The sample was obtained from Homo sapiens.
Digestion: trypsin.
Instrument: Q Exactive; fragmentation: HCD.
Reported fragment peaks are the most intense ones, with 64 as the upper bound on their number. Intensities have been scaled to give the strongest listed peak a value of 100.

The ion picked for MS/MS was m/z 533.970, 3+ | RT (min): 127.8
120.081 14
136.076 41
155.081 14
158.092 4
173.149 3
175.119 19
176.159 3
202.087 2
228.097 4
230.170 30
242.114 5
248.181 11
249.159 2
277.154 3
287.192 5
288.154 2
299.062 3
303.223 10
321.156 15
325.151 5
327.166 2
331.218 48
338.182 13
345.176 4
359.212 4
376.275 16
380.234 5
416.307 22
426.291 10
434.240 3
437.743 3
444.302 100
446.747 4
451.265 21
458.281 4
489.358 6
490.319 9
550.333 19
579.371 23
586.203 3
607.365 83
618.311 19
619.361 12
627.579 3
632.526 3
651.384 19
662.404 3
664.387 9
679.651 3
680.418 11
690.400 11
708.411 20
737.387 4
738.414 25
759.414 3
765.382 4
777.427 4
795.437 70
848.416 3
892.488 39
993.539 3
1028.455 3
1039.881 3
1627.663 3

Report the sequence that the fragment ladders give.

The uncharged mass of the precursor at m/z 533.970 (3+) is 1598.888 Da.

y series | from C-terminus | start H2O + H+ (19.018):
y1 175.119: +156.101 = R
y2 338.182: +163.063 = Y
y3 451.265: +113.083 = L/I
y4 550.333: +99.068 = V
y5 651.384: +101.051 = T
y6 738.414: +87.030 = S
y7 795.437: +57.023 = G
y8 892.488: +97.051 = P
y9 993.539: +101.051 = T
What remains between the final y ion and the whole peptide (MH+)? 606.36 = an unassigned stretch

b ions: N-terminus first, starting mass one proton (1.007):
b1 331.218: +330.211 = T with the terminal +229.16
b2 444.302: +113.084 = L/I
b3 607.365: +163.063 = Y
b4 708.411: +101.046 = T

For the matched peptide, (tmt)-TIYTPGSTVLYR, the calculated mass is 1598.887 Da. Note that the steps do not separate L from I.

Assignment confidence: 99%
Fragment assignments:
136.08	imm(Y)
155.08	int. PG
158.09	y1-NH3
175.12	y1
230.17	cleaved tag
242.11	int. PGS
249.16	int. IY-CO
277.15	int. IY
288.15	int. STV
303.22	a1
321.16	y2-NH3
331.22	b1
338.18	y2
345.18	int. GSTV
416.31	a2
426.29	b2-H2O
434.24	y3-NH3
437.74	y8-H2O 2+
444.30	b2
446.75	y8 2+
451.27	y3
550.33	y4
579.37	a3
607.37	b3
651.38	y5
680.42	a4
690.40	b4-H2O
708.41	b4
738.41	y6
777.43	y7-H2O
795.44	y7
892.49	y8
993.54	y9